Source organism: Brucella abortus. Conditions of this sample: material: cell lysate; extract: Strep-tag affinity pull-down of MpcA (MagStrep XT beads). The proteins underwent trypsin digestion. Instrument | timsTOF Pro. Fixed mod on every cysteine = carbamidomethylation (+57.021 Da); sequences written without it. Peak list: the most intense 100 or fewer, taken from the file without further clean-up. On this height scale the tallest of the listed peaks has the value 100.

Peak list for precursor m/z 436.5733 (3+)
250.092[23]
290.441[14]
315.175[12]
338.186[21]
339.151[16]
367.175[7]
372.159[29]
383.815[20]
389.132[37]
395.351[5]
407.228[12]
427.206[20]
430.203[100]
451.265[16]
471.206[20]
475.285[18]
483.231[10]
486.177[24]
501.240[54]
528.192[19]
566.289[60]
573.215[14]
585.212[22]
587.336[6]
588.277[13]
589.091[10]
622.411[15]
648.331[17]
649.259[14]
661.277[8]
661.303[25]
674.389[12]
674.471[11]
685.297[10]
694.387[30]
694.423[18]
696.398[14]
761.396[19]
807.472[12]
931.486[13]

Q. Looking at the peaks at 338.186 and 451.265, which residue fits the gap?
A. That is a gap of 113.079, so it matches leucine or isoleucine (L/I) (residue mass 113.084).

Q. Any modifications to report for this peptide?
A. No, there is none to report.

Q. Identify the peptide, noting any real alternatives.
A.
  RSADALKDIYR, 0.99

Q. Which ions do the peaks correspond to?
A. b(3) (315.175), y(2) (338.186), b(4) (430.203), y(3) (451.265), b(5)-H2O (483.231), b(5) (501.240), y(4) (566.289), y(5) (694.387), y(6) (807.472)

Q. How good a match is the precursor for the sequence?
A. The m/z calculates to 436.5737, so the error is -1.0 ppm.

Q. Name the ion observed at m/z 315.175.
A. mz=315.175; ion=b(3); description=the first 3 residues (RSA), charge 1+

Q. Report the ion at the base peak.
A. You are looking at b(4) at m/z 430.203, which corresponds to the first 4 residues (RSAD), charge 1+.

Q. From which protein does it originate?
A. Acetyl-coenzyme A carboxylase carboxyl transferase subunit alpha (accA, Q57AM5), residues 43 to 53.